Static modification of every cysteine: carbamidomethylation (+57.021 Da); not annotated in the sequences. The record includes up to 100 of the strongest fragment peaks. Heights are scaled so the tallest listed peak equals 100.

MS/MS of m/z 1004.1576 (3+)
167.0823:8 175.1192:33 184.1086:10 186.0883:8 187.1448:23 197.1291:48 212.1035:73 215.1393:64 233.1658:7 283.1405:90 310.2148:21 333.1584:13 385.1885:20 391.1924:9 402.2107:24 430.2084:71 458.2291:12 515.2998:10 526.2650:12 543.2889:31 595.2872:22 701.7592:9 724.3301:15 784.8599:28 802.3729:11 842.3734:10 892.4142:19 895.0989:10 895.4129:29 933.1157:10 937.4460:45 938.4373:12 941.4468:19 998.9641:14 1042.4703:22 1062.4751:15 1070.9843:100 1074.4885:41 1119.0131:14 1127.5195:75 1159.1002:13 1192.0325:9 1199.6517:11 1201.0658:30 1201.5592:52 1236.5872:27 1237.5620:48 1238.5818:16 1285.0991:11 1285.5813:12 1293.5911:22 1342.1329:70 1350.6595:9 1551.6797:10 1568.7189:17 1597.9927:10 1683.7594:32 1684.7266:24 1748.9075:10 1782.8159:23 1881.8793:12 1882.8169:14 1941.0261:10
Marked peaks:
mz,ion
175.1192,y1
391.1924,y3
595.2872,y5
724.3301,y6
937.4460,y8
1074.4885,y9
1237.5620,y10
1350.6595,y11
1568.7189,y12
784.8599,y12^2
1683.7594,y13
842.3734,y13^2
1782.8159,y14
1881.8793,y15
941.4468,y15^2
998.9641,y16^2
1042.4703,y17^2
1070.9843,y18^2
1127.5195,y19^2
1201.0658,y20^2
1236.5872,y21^2
1293.5911,y22^2
1342.1329,y23^2
215.1393,b2
1551.6797,y12-NH3
1062.4751,y18-NH3^2
1119.0131,y19-NH3^2
1192.0325,y20-H2O^2
1285.0991,y22-NH3^2
197.1291,b2-H2O
310.2148,b3-H2O
187.1448,a2
184.1086,internal PN-CO
186.0883,internal NA
212.1035,internal PN
283.1405,internal PNA
333.1584,internal NAF
430.2084,internal PNAF
1201.5592,y20^2 M+1
Proposed peptide: ITIPNAFIGSDVVDW[Dioxidation]LYHNVEGFTDR (confidence 90%)
Modified residues: dioxidation on W15
Molecular formula: C137H200N34O43
Precursor error: +0.0 ppm
Matched intensity: 78%
Bonds covered: 21 of 25
Protein: Segment polarity protein dishevelled homolog DVL-3 (DVL3, Q92997)
Location: 436-461
Organism: Homo sapiens
Observed mass: 3009.451 Da
Residues whose order the peaks leave open: I1-T2, N19-V20, G22-F23, T24-D25

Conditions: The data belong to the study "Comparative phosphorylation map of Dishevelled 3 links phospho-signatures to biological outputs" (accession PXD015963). The sample is from Homo sapiens. Recorded for this sample: strain: HEK293T; material: cells, anti-FLAG immunoprecipitate (DVL3 gel band); genotype: FLAG-DVL3 overexpression; treatment: Aurora A co-expression; extract: TiO2 phosphopeptide enrichment. Proteolysis: trypsin. Precursors were fragmented using HCD; instrument: LTQ Orbitrap Elite.